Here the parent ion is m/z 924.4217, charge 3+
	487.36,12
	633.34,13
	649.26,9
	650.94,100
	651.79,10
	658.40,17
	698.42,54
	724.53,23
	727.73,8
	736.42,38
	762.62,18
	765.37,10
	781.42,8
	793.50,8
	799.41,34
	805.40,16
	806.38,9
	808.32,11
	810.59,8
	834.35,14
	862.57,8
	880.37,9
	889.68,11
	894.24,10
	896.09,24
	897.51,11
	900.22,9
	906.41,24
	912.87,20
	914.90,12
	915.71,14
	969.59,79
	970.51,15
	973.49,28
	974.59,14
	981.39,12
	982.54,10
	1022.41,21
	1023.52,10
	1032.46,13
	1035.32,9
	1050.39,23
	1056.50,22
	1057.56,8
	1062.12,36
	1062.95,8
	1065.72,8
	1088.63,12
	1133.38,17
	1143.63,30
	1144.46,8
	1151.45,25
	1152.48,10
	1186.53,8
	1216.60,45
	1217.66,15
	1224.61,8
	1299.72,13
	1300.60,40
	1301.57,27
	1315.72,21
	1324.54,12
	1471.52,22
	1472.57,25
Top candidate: VEQEYGQFDNNFPDDPAFQEIIR
Match confidence: 99%
Mods: none | Formula: C124H175N31O42 | Cleavages seen: 11 of 22 | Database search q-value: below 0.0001 | Stretches of unproven order: V1-E4, G6-Q7, D9-N10, P13-D14, P16-A17, Q19-R23
What each peak is:
	487.36,12 = y8++
	633.34,13 = n/a
	649.26,9 = b5
	650.94,100 = y11++
	651.79,10 = n/a
	658.40,17 = y5
	698.42,54 = n/a
	724.53,23 = y12++
	727.73,8 = n/a
	736.42,38 = b12++
	762.62,18 = n/a
	765.37,10 = n/a
	781.42,8 = y13++
	793.50,8 = n/a
	799.41,34 = n/a
	805.40,16 = y6
	806.38,9 = y6 M+1
	808.32,11 = n/a
	810.59,8 = n/a
	834.35,14 = b7
	862.57,8 = n/a
	880.37,9 = n/a
	889.68,11 = n/a
	894.24,10 = n/a
	896.09,24 = y15++
	897.51,11 = n/a
	900.22,9 = n/a
	906.41,24 = n/a
	912.87,20 = n/a
	914.90,12 = n/a
	915.71,14 = n/a
	969.59,79 = y16++
	970.51,15 = n/a
	973.49,28 = y8
	974.59,14 = y8 M+1
	981.39,12 = b8
	982.54,10 = n/a
	1022.41,21 = n/a
	1023.52,10 = n/a
	1032.46,13 = n/a
	1035.32,9 = n/a
	1050.39,23 = n/a
	1056.50,22 = n/a
	1057.56,8 = n/a
	1062.12,36 = y18++
	1062.95,8 = n/a
	1065.72,8 = n/a
	1088.63,12 = y9
	1133.38,17 = n/a
	1143.63,30 = y19++
	1144.46,8 = n/a
	1151.45,25 = n/a
	1152.48,10 = n/a
	1186.53,8 = n/a
	1216.60,45 = n/a
	1217.66,15 = n/a
	1224.61,8 = n/a
	1299.72,13 = n/a
	1300.60,40 = y11
	1301.57,27 = y11 M+1
	1315.72,21 = n/a
	1324.54,12 = b11
	1471.52,22 = b12
	1472.57,25 = b12 M+1

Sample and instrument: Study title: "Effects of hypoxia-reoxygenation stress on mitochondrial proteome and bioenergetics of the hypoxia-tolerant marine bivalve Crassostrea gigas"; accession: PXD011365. The sample originates from Magallana gigas. Experimental condition: material: gill mitochondria; extract: phosphoprotein-enriched mitochondrial proteins. Digestion protease: trypsin. Fragment m/z values are accurate only to about 0.5.